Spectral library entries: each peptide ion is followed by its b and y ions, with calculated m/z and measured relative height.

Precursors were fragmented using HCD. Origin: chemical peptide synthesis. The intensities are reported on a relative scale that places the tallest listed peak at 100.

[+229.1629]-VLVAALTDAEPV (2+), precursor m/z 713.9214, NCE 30
118.086; 3 (y1) / 215.139; 100 (y2) / 329.239; 2 (b1) /
442.323; 5 (b2) / 541.391; 8 (b3) / 612.428; 9 (b4) /
683.465; 21 (b5) / 796.549; 10 (b6) / 897.597; 4 (b7) /
1012.624; 4 (b8) / 1083.661; 4 (b9) / 1212.704; 6 (b10)

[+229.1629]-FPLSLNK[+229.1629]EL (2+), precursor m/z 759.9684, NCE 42
377.239; 100 (b1) / 474.291; 10 (b2) / 587.375; 18 (b3) /
618.402; 18 (y3) / 629.900; 3 (b7 2+) / 674.407; 23 (b4) /
694.421; 6 (b8 2+) / 732.445; 29 (y4) / 787.492; 9 (b5) /
845.529; 14 (y5) / 901.534; 10 (b6) / 932.561; 23 (y6) /
1045.646; 7 (y7) / 1142.698; 43 (y8)

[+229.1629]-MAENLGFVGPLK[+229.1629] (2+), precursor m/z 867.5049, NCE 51
361.211; 100 (b1) / 376.276; 39 (y1) / 432.248; 55 (b2) /
489.360; 5 (y2) / 561.290; 67 (b3) / 586.413; 10 (y3) /
643.434; 12 (y4) / 675.333; 64 (b4) / 742.502; 1 (y5) /
788.417; 14 (b5) / 845.439; 21 (b6) / 992.507; 3 (b7)

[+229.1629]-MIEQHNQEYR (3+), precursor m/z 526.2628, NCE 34
175.119; 22 (y1) / 338.182; 68 (y2) / 361.211; 25 (b1) /
423.696; 39 (y6 2+) / 434.731; 28 (b5 2+) / 467.225; 15 (y3) /
474.295; 40 (b2) / 487.726; 5 (y7 2+) / 491.753; 35 (b6 2+) /
555.782; 16 (b7 2+) / 595.283; 45 (y4) / 603.337; 90 (b3) /
608.789; 4 (y9 2+) / 620.303; 16 (b8 2+) / 701.835; 4 (b9 2+) /
709.326; 100 (y5) / 731.396; 94 (b4) / 846.385; 26 (y6) /
868.455; 4 (b5) / 974.444; 2 (y7)